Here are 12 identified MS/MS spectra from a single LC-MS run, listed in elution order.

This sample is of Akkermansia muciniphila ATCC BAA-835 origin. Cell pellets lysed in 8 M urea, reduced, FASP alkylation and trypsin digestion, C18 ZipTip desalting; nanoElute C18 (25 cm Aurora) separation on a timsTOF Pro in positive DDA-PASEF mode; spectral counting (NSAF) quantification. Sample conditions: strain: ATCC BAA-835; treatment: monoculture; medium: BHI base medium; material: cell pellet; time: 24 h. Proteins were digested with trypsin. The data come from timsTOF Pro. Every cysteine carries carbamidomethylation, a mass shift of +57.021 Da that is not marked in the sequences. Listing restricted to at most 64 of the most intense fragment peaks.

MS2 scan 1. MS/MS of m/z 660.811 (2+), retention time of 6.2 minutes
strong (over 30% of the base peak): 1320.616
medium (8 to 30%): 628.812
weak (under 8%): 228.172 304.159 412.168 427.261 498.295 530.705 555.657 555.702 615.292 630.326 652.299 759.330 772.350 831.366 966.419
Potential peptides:
1. KVQAAM(ox)AEGDER (0.90)
Fragment ions:
304.159 y2
412.168 y7 2+
228.172 b2
427.261 b4
498.295 b5
628.812 prec-CH4SO 2+
652.299 prec-NH3 2+
1320.616 prec

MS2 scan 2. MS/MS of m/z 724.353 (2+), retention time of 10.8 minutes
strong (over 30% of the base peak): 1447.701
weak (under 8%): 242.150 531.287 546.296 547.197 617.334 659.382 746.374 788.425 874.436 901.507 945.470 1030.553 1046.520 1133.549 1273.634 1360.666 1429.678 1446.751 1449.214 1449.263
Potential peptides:
1. SSNEELEKELNR (0.90)
Fragment ions:
531.287 y4
659.382 y5
788.425 y6
901.507 y7
1030.553 y8
1273.634 y10
1360.666 y11
547.197 b5
1447.701 prec
Likely co-fragmented peptide: GIAASTAQEAAQTAR (2+, m/z 723.37): b3 242.150, y5 546.296, y6 617.334, y7 746.374, y8 874.436, y9 945.470, y10 1046.520, y11 1133.549

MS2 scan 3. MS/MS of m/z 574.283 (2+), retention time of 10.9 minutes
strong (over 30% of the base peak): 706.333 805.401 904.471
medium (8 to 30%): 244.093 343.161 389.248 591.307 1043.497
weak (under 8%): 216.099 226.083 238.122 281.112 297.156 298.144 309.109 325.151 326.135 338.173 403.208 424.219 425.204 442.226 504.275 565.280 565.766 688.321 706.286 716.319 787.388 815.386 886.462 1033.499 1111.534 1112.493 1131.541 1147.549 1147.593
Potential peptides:
1. NEVVDSDTLR (0.99)
Fragment ions:
389.248 y3
504.275 y4
591.307 y5
706.333 y6
805.401 y7
403.208 y7 2+
904.471 y8
1033.499 y9
244.093 b2
343.161 b3
442.226 b4
688.321 y6-H2O
787.388 y7-H2O
886.462 y8-H2O
226.083 b2-H2O
325.151 b3-H2O
326.135 b3-NH3
424.219 b4-H2O
425.204 b4-NH3
216.099 a2
565.280 prec-H2O 2+
565.766 prec-NH3 2+
1147.549 prec

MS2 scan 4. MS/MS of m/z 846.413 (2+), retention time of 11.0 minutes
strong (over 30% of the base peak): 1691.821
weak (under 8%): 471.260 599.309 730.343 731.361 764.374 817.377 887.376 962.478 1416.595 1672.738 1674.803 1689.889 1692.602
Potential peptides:
1. DKNIQMPTASSSGEVK (0.90)
Fragment ions:
764.374 y8
962.478 y10
471.260 b4
599.309 b5
730.343 b6
1691.821 prec

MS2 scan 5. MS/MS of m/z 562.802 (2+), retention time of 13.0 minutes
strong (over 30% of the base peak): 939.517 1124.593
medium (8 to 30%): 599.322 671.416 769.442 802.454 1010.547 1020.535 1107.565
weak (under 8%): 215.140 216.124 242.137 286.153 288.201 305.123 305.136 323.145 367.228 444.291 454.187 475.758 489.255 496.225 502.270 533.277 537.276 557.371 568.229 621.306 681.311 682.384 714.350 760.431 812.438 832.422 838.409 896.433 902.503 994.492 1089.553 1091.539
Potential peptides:
1. NAHMNIGVIR (0.99)
Fragment ions:
288.201 y2
444.291 y4
557.371 y5
671.416 y6
802.454 y7
939.517 y8
1010.547 y9
323.145 b3
454.187 b4
568.229 b5
681.311 b6
305.136 b3-H2O
1124.593 prec

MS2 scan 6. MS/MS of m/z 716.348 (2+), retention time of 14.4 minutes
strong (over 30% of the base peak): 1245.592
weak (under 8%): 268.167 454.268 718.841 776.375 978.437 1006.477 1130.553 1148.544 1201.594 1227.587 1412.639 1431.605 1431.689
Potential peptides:
1. SVPGISDEEETLR (0.90)
Fragment ions:
776.375 y6
978.437 y8
1148.544 y10
1245.592 y11
454.268 b5
1227.587 y11-H2O
1431.689 prec
268.167 PGI internal

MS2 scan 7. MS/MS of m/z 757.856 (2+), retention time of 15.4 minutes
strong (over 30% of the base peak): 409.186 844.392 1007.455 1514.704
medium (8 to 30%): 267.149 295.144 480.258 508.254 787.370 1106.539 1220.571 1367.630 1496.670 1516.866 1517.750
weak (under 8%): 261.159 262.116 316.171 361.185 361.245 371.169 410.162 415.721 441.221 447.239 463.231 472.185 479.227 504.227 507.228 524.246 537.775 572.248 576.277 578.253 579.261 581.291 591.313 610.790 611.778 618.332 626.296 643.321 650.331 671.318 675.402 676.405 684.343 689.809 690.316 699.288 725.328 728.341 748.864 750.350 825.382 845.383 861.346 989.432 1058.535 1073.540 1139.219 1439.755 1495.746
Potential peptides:
1. FFNVYGPNEYHK (0.99)
Fragment ions:
447.239 y3
576.277 y4
690.316 y5
787.370 y6
844.392 y7
1007.455 y8
504.227 y8 2+
1106.539 y9
1220.571 y10
610.790 y10 2+
1367.630 y11
295.144 b2
409.186 b3
508.254 b4
671.318 b5
728.341 b6
825.382 b7
989.432 y8-H2O
267.149 a2
480.258 a4
643.321 a5
1514.704 prec
262.116 FN internal
361.185 FNV internal
524.246 FNVY internal

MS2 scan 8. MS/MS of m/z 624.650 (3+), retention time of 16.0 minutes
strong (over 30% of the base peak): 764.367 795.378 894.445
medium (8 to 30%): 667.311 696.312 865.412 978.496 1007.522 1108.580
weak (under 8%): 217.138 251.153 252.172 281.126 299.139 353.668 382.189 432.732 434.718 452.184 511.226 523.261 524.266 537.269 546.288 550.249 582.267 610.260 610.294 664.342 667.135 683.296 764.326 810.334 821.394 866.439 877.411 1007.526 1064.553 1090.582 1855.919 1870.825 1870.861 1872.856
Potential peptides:
1. MLHEANVVITPGSGFGSR (0.99)
Fragment ions:
523.261 y5
610.294 y6
667.311 y7
764.367 y8
865.412 y9
978.496 y10
382.189 b3
511.226 b4
582.267 b5
696.312 b6
795.378 b7
894.445 b8
1007.526 b9
1108.580 b10
877.411 b8-NH3
217.138 a2
452.184 HEAN internal

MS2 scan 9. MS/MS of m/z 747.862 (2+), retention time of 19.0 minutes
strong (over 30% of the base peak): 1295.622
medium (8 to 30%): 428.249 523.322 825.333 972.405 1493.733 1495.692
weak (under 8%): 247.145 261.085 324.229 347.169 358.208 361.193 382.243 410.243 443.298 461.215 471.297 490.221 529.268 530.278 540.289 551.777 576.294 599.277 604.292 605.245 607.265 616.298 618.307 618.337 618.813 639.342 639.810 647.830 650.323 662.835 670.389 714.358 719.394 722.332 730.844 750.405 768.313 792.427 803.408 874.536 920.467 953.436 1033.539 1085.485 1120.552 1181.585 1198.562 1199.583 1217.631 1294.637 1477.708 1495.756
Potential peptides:
1. AQPLLFGYDEADR (0.99)
Fragment ions:
490.221 y4
605.245 y5
768.313 y6
825.333 y7
972.405 y8
1085.485 y9
1198.562 y10
1295.622 y11
410.243 b4
523.322 b5
670.389 b6
382.243 a4
324.229 PLL internal
471.297 PLLF internal
Likely co-fragmented peptide: AAGNFIESYIPPSK (2+, m/z 747.38): y4 428.249, b5 461.215, y8 920.467, b9 953.436

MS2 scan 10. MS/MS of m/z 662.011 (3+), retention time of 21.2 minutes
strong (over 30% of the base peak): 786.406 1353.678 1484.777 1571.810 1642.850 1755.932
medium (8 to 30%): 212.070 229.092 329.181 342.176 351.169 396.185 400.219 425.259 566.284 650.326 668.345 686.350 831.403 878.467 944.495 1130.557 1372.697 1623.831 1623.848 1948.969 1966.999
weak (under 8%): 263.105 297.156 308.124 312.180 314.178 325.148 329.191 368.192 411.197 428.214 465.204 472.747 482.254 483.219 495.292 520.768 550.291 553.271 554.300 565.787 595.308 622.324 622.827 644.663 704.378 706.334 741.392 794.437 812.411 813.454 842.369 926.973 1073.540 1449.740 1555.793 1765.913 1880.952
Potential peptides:
1. NNLASIQLGELYNEIHR (0.99)
Fragment ions:
312.180 y2
425.259 y3
554.300 y4
668.345 y5
831.403 y6
944.495 y7
472.747 y7 2+
1073.540 y8
1130.557 y9
565.787 y9 2+
622.324 y10 2+
686.350 y11 2+
1484.777 y12
1571.810 y13
786.406 y13 2+
1642.850 y14
1755.932 y15
878.467 y15 2+
229.092 b2
342.176 b3
741.392 b7
650.326 y5-H2O
1353.678 y11-H2O
926.973 y16-NH3 2+
212.070 b2-NH3
325.148 b3-NH3
396.185 b4-NH3
483.219 b5-NH3
595.308 b6-H2O
314.178 a3
329.181 SIQ internal
400.219 ASIQ internal
428.214 QLGE internal
622.827 y10 2+ isotope

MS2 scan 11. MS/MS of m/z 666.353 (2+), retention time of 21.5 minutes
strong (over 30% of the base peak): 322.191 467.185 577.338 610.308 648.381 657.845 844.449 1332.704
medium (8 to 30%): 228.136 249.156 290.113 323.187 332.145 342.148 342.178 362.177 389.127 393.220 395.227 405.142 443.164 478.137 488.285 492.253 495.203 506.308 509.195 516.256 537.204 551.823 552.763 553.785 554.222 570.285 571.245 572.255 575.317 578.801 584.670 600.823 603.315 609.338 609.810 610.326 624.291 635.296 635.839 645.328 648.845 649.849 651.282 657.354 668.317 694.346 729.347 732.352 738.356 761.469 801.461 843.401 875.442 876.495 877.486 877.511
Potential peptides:
1. NLNNDLAALAFR (0.99)
Fragment ions:
322.191 y2
393.220 y3
506.308 y4
577.338 y5
648.381 y6
761.469 y7
876.495 y8
609.338 y11 2+
228.136 b2
342.178 b3
571.245 b5
600.823 y11-NH3 2+
554.222 b5-NH3
738.356 b7-NH3
657.354 prec-H2O 2+
657.845 prec-NH3 2+

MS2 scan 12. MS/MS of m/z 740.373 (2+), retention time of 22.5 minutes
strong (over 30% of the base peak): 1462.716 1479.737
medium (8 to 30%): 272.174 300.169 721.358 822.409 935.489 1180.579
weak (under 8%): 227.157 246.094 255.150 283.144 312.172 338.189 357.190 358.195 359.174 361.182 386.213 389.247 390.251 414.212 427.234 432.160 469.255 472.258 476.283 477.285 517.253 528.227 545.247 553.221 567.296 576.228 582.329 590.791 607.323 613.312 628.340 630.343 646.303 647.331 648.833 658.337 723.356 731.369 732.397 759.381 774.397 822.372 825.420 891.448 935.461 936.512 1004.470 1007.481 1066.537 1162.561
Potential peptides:
1. WLGGMLTNMSTIR (0.99)
Fragment ions:
389.247 y3
476.283 y4
607.323 y5
721.358 y6
361.182 y6 2+
822.409 y7
935.489 y8
1066.537 y9
1180.579 y11
590.791 y11 2+
647.331 y12 2+
300.169 b2
357.190 b3
414.212 b4
545.247 b5
658.337 b6
759.381 b7
1004.470 b9
1162.561 y11-H2O
272.174 a2
517.253 a5
630.343 a6
731.369 prec-H2O 2+
1479.737 prec
359.174 LGGM internal